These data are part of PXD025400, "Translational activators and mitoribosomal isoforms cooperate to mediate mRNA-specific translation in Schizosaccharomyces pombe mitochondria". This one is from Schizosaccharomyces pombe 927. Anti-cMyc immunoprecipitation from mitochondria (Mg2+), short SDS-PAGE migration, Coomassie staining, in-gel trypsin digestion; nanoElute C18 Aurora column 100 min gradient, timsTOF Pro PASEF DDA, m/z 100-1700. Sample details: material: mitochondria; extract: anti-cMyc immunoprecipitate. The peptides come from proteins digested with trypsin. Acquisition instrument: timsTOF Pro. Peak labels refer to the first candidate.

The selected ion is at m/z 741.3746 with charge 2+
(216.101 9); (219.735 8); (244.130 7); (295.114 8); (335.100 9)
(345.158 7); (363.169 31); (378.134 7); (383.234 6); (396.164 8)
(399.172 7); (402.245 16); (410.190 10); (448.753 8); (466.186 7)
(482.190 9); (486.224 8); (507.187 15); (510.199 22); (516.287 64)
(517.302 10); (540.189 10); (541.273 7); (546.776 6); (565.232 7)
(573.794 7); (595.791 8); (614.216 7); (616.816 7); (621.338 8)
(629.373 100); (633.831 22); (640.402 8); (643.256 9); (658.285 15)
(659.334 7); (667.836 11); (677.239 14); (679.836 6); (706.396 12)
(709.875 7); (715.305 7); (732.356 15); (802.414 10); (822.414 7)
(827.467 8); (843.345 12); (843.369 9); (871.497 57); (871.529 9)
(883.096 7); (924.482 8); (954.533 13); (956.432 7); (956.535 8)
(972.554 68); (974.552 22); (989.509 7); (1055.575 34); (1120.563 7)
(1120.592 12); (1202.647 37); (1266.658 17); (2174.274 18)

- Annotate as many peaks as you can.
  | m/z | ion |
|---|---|
| 402.245 | y3 |
| 516.287 | y4 |
| 629.373 | y5 |
| 871.497 | y7 |
| 972.554 | y8 |
| 1266.658 | y10 |
| 633.831 | y10^2+ |
| 216.101 | b2 |
| 363.169 | b3 |
| 510.199 | b4 |
| 954.533 | y8-H2O |
| 1202.647 | y10-CH4SO |
| 345.158 | b3-H2O |
| 732.356 | precursor-H2O^2+ |
| 295.114 | int FM[+15.9949] |
| 378.134 | int M[+15.9949]TE |

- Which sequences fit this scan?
  SQFM[+15.9949]TEIINNIR [almost certain, 99%]

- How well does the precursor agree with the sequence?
  Referenced to the computed m/z of 741.3745, the error is +0.2 ppm.

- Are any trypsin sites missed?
  None.

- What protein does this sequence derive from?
  ATP-binding cassette transporter abc2 (abc2, Q10185), residues 449 to 460.